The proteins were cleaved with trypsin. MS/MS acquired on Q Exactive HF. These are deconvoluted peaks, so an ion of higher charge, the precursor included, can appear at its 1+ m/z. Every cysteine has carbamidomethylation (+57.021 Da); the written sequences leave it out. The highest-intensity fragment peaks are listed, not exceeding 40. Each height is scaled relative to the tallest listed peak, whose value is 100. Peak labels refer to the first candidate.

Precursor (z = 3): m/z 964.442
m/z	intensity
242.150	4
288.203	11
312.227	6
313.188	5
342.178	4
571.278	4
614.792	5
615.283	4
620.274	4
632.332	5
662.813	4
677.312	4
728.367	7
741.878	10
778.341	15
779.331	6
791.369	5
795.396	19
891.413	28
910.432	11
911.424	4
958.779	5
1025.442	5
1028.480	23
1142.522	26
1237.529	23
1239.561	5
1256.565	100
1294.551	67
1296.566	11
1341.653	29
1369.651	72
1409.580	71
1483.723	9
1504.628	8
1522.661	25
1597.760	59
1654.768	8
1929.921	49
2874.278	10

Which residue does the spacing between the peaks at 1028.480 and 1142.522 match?
The residue mass of asparagine (N) is 114.043, which matches the gap of 114.042.

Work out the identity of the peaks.
288.203 [y2 +LR], 632.332 [y6], 795.396 [y7 +Y], 910.432 [y8 +D], 1025.442 [y9 +D], 1237.529 [y11 +PD], 1294.551 [y12 +G], 1409.580 [y13 +D], 1522.661 [y14 +I], 778.341 [b6], 891.413 [b7 +I], 1028.480 [b8 +H], 1142.522 [b9 +N], 1256.565 [b10 +N], 1369.651 [b11 +L], 741.878 [b12^2 +I], 1597.760 [b13 +D], 1654.768 [b14 +G], 620.274 [b10-17^2], 1341.653 [a11], 958.779 [parent-17^3], 342.178 [int(NNL)]

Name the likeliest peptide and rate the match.
[Acetyl]-SAYREEIHNNLIDGPDDDYSGAELR (near certain, 99%)

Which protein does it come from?
Uncharacterized protein LOC564690 (zgc:174904, A8WGQ6), residues 2 to 26.

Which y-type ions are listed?
y2, y6, y7, y8, y9, y11, y12, y13 and y14.